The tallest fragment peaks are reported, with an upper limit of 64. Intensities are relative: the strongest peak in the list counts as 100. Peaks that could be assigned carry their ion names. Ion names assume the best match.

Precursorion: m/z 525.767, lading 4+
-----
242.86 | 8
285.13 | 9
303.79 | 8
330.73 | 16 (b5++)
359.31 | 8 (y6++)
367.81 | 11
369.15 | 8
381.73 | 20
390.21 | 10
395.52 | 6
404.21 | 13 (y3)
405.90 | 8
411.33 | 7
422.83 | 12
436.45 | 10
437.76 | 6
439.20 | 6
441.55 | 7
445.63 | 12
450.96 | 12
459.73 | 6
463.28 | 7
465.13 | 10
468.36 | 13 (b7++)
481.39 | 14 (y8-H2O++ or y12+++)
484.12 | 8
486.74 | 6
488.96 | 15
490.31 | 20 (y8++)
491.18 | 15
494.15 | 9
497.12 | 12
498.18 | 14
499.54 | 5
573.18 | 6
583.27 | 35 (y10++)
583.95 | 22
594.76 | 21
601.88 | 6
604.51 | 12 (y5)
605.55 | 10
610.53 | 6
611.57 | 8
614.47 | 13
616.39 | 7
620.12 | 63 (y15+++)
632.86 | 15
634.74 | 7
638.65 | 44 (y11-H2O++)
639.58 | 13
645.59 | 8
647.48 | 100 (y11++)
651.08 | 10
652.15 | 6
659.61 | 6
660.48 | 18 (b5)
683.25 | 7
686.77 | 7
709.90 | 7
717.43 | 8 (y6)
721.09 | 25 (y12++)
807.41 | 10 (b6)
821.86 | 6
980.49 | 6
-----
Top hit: (cam)-GQKC(cam)EFQDAYVLLSEKK (prob. 0.60); other (prob. 0.40)
Measured neutral mass: 2099.039 Da

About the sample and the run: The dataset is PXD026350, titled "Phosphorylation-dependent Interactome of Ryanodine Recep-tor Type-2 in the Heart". organism=Mus musculus. Recorded for this sample: material: heart ventricle lysate. The peptides result from digestion with trypsin. Recorded with CID fragmentation (instrument: LTQ Orbitrap Discovery). Expect fragment mass errors of up to 0.5 m/z.